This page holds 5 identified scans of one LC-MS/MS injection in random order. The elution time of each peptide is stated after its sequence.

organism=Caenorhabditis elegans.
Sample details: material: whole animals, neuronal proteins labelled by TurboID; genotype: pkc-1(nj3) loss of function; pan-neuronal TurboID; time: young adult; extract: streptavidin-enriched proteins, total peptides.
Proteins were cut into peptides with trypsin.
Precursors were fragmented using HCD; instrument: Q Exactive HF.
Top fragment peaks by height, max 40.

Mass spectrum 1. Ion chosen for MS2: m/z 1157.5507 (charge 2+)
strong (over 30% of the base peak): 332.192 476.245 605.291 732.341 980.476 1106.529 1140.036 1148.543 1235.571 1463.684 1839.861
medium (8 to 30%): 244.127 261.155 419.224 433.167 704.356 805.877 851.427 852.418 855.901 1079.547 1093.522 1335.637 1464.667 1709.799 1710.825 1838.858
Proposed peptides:
1. EGERPTEHAVEVEFVEGSANK [0.99]
Fragment matches: 261.155: y2; 332.192: y3; 419.224: y4; 476.245: y5; 605.291: y6; 704.356: y7; 851.427: y8; 980.476: y9; 1079.547: y10; 1106.529: b10; 1235.571: b11; 1463.684: b13; 732.341: b13++; 805.877: b14++; 1709.799: b15; 1838.858: b16; 244.127: y2-NH3; 1148.543: precursor-H2O++
Retention time: 87.3 min

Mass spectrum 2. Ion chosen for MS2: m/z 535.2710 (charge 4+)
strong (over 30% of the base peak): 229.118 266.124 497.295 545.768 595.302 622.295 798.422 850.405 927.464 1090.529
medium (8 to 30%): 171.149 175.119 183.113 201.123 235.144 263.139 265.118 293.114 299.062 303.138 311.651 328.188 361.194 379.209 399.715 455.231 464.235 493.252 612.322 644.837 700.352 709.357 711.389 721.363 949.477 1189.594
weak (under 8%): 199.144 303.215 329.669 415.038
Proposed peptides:
1. HQINEVEVVYESVDGHKR [0.99]
Fragment matches: 175.119: y1; 303.215: y2; 497.295: y4; 612.322: y5; 711.389: y6; 798.422: y7; 399.715: y7++; 927.464: y8; 464.235: y8++; 1090.529: y9; 545.768: y9++; 1189.594: y10; 595.302: y10++; 644.837: y11++; 709.357: y12++; 266.124: b2; 379.209: b3; 493.252: b4; 622.295: b5; 311.651: b5++; 721.363: b6; 850.405: b7; 949.477: b8; 455.231: y8-H2O++; 700.352: y12-H2O++; 303.138: b5-NH3++; 171.149: int VV-CO; 199.144: int VV; 201.123: int EV-CO; 229.118: int EV; 235.144: int VY-CO; 263.139: int VY; 265.118: int YE-CO; 293.114: int YE; 328.188: int VEV
Retention time: 95.5 min

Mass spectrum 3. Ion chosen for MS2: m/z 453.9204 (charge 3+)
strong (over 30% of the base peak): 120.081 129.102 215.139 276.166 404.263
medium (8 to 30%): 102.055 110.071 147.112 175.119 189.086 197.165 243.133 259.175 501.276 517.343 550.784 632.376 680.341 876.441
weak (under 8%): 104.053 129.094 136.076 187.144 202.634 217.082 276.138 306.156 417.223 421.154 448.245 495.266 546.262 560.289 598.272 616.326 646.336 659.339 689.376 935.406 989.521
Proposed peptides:
1. KIELDEDLKTR [0.99]
Fragment matches: 175.119: y1; 276.166: y2; 404.263: y3; 202.634: y3++; 517.343: y4; 259.175: y4++; 632.376: y5; 876.441: y7; 989.521: y8; 495.266: y8++; 616.326: y10++; 550.784: y9-H2O++; 448.245: precursor-NH3+++; 102.055: imm E
Retention time: 74.2 min

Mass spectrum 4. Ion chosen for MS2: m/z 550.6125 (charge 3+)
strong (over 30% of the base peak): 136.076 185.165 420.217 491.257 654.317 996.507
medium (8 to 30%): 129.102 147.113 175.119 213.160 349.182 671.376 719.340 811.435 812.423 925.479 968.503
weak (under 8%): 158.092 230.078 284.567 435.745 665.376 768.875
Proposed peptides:
1. LVERPTDNAYAASSR [0.99]
Fragment matches: 175.119: y1; 349.182: y3; 420.217: y4; 491.257: y5; 654.317: y6; 719.340: y13++; 768.875: y14++; 213.160: b2; 811.435: b7; 925.479: b8; 996.507: b9; 158.092: y1-NH3; 185.165: a2; 230.078: int DN; 136.076: imm Y
Retention time: 64.7 min

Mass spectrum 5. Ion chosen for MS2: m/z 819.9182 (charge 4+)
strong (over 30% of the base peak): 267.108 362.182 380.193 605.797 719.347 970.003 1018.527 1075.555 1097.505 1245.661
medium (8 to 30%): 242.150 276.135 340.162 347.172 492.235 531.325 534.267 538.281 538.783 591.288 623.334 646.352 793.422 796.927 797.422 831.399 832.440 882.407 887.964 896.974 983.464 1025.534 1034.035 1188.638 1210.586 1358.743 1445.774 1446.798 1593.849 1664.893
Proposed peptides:
1. HEIPGGQYTNLQFQAFSLGLGPQFDEVKR [0.99]
Fragment matches: 531.325: y4; 646.352: y5; 793.422: y6; 1018.527: y8; 1075.555: y9; 538.281: y9++; 1188.638: y10; 1245.661: y11; 623.334: y11++; 1358.743: y12; 1445.774: y13; 796.927: y14++; 832.440: y15++; 970.003: y17++; 1034.035: y18++; 267.108: b2; 380.193: b3; 534.267: b5; 591.288: b6; 719.347: b7; 882.407: b8; 983.464: b9; 492.235: b9++; 1097.505: b10; 1210.586: b11; 605.797: b11++; 887.964: y16-NH3++; 362.182: b3-H2O; 242.150: int LQ; 276.135: int QF; 340.162: int PGGQ; 347.172: int FQA; 538.783: y9++ 13C; 797.422: y14++ 13C
Retention time: 135.4 min